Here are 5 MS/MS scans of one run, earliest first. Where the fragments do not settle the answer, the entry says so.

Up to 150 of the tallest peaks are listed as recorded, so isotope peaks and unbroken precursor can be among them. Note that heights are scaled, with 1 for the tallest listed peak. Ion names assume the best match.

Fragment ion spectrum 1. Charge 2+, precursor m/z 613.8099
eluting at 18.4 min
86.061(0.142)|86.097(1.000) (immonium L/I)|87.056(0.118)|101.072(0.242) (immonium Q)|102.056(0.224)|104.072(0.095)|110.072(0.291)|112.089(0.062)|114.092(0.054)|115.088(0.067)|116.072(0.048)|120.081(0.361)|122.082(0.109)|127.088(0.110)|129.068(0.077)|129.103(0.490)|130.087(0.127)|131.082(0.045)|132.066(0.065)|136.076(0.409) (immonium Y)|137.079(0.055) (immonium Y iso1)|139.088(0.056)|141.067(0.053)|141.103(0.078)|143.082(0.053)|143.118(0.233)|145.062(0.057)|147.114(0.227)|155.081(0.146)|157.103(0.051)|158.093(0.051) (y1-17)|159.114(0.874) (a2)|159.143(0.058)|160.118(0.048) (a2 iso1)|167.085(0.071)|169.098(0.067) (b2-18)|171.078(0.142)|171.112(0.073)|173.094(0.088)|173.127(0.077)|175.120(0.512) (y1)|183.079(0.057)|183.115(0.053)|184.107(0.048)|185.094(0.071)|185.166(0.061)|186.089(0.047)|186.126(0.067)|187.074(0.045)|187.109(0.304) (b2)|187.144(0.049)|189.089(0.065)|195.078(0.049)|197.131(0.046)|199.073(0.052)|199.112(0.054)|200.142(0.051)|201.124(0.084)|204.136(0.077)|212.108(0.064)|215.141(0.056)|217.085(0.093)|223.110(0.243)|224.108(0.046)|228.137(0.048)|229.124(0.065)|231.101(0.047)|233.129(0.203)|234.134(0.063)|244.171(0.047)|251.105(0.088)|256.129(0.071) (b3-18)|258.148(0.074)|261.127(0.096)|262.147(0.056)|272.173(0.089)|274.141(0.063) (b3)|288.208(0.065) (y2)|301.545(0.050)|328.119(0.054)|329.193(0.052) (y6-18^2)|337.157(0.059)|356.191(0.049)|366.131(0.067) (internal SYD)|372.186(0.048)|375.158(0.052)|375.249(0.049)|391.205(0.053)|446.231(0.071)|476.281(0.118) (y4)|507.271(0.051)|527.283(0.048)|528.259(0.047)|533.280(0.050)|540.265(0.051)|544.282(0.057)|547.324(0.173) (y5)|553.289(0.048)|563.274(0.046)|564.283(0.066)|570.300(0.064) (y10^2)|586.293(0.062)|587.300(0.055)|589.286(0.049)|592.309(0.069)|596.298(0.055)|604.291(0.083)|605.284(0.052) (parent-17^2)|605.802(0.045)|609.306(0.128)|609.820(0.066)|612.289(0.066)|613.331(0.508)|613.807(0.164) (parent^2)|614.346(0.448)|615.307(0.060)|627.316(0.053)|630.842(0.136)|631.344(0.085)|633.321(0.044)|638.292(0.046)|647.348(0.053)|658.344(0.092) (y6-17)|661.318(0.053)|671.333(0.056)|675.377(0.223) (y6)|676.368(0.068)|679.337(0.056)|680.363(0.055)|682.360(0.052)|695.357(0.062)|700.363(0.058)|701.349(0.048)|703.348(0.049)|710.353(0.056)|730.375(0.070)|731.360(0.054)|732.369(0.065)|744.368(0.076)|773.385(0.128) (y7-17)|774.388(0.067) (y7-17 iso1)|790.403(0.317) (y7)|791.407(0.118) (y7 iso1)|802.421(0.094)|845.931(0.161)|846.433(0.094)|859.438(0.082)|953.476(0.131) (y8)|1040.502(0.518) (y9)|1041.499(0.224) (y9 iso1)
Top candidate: SVSYDQATSLR - confident
Elemental formula: C51H83N15O20; Error: +9.3 ppm; Matched intensity: 37%; From protein: Carbonic anhydrase 2 (CA2, P00918); Position in protein: 48-58

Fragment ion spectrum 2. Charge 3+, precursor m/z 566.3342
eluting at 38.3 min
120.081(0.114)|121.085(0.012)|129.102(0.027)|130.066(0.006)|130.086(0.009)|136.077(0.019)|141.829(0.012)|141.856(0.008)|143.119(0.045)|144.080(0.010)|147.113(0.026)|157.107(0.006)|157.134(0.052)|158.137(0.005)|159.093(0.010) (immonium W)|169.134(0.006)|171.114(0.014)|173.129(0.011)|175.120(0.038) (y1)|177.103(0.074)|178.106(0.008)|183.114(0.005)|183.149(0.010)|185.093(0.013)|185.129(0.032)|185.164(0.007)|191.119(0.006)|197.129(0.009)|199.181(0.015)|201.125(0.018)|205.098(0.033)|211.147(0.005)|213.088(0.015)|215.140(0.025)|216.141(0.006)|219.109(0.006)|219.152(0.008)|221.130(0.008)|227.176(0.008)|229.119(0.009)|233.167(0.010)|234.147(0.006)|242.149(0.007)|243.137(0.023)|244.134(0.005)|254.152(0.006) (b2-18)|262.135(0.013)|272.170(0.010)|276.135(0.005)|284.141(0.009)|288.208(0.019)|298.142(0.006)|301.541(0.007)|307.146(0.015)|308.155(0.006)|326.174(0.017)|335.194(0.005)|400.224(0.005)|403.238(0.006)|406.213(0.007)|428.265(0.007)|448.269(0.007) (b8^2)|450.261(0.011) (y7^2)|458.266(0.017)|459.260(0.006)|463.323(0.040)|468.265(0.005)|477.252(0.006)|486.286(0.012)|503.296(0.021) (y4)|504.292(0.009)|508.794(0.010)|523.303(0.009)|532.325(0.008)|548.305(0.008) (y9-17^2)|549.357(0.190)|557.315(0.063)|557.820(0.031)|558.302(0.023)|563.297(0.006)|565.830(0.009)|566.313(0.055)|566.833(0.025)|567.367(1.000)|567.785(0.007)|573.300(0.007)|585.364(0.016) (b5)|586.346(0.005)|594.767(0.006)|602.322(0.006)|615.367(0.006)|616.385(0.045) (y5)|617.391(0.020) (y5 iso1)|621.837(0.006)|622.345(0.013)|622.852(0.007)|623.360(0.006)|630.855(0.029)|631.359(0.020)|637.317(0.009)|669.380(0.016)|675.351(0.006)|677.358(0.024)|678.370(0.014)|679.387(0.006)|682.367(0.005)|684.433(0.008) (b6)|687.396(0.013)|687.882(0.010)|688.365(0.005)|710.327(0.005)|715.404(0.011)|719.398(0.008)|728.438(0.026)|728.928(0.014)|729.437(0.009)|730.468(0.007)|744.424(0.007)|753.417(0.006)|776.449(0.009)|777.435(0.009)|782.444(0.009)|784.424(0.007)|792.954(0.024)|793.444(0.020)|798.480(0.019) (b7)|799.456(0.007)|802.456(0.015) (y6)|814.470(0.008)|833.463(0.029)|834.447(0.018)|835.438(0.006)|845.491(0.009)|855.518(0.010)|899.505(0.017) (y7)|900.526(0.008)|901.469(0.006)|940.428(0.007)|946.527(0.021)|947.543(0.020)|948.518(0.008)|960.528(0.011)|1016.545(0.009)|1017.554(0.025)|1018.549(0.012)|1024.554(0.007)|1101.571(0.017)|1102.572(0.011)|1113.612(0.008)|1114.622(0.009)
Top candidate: EK[Methyl]TLVVNPWLTQVR - unlikely or E[Methyl]KTLVVNPWLTQVR - unlikely
Positional isomers that this scan does not fully resolve.

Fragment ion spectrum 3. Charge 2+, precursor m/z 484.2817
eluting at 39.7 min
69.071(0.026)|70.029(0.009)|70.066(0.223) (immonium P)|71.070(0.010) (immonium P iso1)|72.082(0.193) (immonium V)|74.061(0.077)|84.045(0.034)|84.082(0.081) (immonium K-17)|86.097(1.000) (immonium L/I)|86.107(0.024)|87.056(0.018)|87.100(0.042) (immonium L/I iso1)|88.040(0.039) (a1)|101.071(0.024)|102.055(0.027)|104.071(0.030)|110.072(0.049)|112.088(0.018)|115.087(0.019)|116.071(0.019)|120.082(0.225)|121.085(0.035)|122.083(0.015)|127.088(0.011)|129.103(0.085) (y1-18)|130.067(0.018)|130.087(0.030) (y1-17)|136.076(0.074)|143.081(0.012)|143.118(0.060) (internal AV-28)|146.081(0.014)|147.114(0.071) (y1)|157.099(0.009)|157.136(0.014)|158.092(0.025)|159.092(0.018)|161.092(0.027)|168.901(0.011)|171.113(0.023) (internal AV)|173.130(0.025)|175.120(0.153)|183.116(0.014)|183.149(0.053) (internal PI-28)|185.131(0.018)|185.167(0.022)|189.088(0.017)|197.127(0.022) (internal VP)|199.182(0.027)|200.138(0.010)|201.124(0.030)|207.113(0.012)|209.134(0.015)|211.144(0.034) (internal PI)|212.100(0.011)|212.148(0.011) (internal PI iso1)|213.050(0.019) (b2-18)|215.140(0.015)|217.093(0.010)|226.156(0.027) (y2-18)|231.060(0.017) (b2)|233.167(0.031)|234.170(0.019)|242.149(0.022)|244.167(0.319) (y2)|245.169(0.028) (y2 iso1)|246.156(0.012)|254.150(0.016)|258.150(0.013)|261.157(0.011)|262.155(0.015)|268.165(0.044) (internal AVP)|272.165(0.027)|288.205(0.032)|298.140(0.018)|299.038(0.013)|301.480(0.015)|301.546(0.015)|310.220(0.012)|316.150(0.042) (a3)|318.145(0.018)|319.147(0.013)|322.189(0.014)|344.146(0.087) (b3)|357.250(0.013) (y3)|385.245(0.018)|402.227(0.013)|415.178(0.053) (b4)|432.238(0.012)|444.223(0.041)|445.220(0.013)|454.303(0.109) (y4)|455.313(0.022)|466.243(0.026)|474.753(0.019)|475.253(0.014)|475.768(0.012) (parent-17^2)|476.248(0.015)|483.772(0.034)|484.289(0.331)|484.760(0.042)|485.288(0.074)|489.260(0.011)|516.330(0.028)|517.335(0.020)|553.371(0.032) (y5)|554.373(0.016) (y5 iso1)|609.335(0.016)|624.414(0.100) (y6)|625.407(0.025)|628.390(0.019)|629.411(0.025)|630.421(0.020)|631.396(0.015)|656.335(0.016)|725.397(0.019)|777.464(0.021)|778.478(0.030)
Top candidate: [Formyl]-SDIAVPIPK - probable
Elemental formula: C44H74N10O14; Error: +10.6 ppm; Matched intensity: 54%; From protein: Quinone oxidoreductase (CRYZ, Q08257); Position in protein: 26-34

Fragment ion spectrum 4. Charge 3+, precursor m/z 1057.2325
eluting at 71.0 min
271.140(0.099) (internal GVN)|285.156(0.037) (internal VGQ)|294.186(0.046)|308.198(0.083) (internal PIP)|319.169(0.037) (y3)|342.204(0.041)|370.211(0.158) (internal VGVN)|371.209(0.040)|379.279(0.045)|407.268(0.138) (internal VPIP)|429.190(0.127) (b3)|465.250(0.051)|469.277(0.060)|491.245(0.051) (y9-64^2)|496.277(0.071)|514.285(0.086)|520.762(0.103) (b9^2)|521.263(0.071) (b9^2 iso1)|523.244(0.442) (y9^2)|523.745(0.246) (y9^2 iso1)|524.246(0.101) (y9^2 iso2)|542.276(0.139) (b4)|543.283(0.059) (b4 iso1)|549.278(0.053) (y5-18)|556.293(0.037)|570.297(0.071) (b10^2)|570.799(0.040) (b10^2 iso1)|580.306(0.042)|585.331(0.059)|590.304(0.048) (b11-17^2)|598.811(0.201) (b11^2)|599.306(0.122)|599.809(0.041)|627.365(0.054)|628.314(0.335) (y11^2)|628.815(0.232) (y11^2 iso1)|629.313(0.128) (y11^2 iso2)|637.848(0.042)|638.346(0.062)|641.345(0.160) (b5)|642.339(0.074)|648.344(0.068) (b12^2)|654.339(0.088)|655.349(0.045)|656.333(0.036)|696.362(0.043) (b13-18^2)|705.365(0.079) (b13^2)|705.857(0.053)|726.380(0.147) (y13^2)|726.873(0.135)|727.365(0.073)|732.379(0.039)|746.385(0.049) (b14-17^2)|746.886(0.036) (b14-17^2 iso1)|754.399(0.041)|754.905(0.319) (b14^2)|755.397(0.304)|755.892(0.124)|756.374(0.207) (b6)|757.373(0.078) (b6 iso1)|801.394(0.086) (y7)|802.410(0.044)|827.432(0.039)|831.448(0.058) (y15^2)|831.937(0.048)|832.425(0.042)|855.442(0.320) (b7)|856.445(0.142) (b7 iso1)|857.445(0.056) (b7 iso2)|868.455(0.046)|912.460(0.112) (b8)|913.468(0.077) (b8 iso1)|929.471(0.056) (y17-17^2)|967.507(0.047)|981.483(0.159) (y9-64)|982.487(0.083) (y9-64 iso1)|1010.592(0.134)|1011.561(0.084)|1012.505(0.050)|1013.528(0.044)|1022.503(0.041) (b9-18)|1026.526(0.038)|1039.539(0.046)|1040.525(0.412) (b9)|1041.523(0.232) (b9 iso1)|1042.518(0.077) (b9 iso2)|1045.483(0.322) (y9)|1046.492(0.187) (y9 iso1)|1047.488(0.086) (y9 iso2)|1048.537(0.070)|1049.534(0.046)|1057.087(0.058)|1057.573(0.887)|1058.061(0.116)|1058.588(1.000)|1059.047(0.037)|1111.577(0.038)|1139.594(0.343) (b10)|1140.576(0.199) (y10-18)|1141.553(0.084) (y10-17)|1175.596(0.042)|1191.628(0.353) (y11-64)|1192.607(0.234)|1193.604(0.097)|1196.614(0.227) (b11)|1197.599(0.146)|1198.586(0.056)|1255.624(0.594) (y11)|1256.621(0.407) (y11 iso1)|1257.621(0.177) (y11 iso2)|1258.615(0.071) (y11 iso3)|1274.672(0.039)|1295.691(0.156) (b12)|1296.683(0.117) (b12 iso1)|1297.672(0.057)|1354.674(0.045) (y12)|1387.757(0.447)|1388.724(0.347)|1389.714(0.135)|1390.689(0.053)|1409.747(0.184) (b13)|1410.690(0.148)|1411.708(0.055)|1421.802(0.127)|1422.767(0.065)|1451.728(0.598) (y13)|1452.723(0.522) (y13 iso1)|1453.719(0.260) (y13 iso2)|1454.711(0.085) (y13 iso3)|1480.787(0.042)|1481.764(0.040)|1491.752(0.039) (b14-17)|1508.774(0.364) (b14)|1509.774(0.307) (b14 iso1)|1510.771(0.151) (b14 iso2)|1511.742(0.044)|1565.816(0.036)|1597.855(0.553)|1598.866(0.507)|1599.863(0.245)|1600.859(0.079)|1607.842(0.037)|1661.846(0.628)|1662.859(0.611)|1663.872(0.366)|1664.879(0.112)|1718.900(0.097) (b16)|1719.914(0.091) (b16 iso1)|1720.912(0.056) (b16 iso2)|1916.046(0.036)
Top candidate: YAH[Carbamidomethyl]LVDVGQVGVNVPIPVPLPM[Oxidation]FSFTGSR - likely or [Carbamidomethyl]-YAHLVDVGQVGVNVPIPVPLPM[Oxidation]FSFTGSR - unlikely
Positional isomers that this scan does not fully resolve.

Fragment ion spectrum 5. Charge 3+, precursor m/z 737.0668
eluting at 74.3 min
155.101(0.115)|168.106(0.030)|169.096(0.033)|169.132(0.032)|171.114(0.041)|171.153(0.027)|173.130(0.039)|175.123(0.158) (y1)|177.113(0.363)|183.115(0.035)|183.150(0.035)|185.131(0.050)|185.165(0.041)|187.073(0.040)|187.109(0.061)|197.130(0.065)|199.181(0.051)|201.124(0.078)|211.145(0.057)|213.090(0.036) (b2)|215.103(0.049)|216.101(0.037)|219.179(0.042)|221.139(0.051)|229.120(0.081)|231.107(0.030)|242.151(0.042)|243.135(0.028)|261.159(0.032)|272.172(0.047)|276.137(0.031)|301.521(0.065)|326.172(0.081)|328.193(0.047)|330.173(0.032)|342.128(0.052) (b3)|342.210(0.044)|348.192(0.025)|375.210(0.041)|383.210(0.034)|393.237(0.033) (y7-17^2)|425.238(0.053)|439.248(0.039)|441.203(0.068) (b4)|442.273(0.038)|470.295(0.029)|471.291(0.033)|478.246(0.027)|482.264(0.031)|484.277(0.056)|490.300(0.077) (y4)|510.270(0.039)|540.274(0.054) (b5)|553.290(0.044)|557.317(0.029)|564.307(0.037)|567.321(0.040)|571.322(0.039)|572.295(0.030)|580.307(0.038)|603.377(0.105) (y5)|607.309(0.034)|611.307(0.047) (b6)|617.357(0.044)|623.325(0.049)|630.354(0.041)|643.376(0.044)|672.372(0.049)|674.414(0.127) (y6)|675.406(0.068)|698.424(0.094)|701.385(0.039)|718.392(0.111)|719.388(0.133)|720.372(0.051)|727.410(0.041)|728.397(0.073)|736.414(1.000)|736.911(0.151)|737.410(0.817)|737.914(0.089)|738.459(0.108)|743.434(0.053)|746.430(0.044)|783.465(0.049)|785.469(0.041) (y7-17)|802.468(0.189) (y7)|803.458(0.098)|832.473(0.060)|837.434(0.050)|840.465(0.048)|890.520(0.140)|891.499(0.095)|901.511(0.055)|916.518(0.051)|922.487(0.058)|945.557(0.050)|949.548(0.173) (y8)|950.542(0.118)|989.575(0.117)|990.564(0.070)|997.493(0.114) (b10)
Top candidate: DPEVVASELGYVFQAITLTR selected as M+1 - confident
Elemental formula: C100H158N24O32; Matched intensity: 16%; From protein: Uroporphyrinogen decarboxylase (UROD, P06132); Position in protein: 123-142

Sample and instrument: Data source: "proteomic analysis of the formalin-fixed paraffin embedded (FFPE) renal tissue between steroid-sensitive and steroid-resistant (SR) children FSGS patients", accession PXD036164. Taxon: Homo sapiens. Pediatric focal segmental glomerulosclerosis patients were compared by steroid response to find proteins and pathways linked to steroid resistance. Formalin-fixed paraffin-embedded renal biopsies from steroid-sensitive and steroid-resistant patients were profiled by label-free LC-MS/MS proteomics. Experimental condition: material: kidney biopsy, formalin-fixed paraffin-embedded; clinical group: focal segmental glomerulosclerosis (children). Digestion of the proteins employed trypsin. How were the spectra acquired? On Q Exactive HF, using HCD.